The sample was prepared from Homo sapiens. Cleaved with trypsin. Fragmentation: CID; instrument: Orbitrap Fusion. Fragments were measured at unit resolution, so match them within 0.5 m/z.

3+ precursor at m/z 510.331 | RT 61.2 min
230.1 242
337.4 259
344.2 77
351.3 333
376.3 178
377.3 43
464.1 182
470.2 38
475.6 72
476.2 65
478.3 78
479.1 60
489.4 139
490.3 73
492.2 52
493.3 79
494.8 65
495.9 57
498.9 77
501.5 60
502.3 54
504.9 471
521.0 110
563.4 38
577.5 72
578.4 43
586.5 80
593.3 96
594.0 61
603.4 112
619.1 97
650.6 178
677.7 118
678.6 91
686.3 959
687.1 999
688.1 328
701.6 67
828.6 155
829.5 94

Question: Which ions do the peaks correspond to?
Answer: [(351.3, "b2++"), (464.1, "b4++"), (376.3, "y1"), (828.6, "y5"), (489.4, "y2"), (603.4, "y3"), (521.0, "b5++"), (593.3, "y6++"), (829.5, "y5 M+1"), (586.5, "y3-NH3"), (344.2, "b1"), (577.5, "b6++"), (701.6, "b2"), (377.3, "y1 M+1")]

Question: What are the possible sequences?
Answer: [TMT6plex]-NK[TMT6plex]PQNIK[TMT6plex]
Chance of being right: 0.98
Could also be: nothing close

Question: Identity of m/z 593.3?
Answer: The signal at m/z 593.3 corresponds to y6++, namely the last 6 residues (KPQNIK), charge 2+.

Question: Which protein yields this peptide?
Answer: Pro-neuregulin-1, membrane-bound isoform (NRG1, Q02297), residues 81 to 87.